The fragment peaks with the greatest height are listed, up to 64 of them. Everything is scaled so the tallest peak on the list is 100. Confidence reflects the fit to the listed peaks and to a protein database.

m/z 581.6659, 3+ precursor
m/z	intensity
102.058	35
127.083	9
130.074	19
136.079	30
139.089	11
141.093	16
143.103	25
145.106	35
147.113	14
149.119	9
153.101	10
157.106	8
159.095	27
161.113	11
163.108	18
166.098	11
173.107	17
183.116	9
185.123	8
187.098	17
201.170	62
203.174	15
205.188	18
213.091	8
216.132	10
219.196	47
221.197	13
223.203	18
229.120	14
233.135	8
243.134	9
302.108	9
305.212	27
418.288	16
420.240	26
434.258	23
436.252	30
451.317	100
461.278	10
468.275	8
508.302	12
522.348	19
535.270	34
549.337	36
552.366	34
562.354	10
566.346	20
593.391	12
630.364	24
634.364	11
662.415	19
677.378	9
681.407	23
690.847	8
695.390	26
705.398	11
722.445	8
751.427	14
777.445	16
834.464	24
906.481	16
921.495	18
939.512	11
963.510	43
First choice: [iTRAQ8plex]-MLIDGEVETK[iTRAQ8plex] [very high]
Elemental formula: C62[13C]14H131N17[15N]2O24S; Bonds covered: 9 of 9
Assignments: 305.21 (whole tag); 436.25 (b_1); 451.32 (y_1); 549.34 (b_2); 552.37 (y_2); 662.42 (b_3); 681.41 (y_3); 777.45 (b_4); 834.46 (b_5); 963.51 (b_6)

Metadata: The study's record names Lupinus albus and Lupinus mutabilis. The study asks how sugar starvation and asparagine feeding change the proteome of lupin embryonic axes, with a focus on lipid breakdown, peroxisomes and autophagy. Embryonic axes of white lupin and Andean lupin were isolated from imbibed seeds and cultured for 96 h in the dark on Heller medium with or without 60 mM sucrose, each with or without 35 mM asparagine. Proteins were compared by multiplexed iTRAQ labelling in three independent experiments. Recorded for this sample: material: embryonic axes; time: 96 h in vitro culture; medium: Heller medium. The peptides result from digestion with trypsin. Measurements were performed with Q Exactive as the instrument.